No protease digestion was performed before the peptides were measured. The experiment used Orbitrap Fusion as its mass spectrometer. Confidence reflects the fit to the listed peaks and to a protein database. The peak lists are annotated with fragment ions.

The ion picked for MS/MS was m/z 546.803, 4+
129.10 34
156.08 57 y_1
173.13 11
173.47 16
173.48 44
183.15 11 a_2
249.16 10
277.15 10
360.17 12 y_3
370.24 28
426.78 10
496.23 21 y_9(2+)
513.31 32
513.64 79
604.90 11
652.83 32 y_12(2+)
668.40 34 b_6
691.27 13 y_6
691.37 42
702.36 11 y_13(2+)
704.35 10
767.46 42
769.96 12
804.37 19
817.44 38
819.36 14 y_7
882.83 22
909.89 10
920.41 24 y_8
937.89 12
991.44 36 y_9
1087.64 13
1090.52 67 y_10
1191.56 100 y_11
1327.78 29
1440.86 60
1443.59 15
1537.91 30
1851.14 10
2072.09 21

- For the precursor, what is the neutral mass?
  Using (m/z − 1.00728) × 4, the mass is 2183.183 Da.

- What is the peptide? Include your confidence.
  {"IPTDKLLVITVATKESDGFH": "99%"}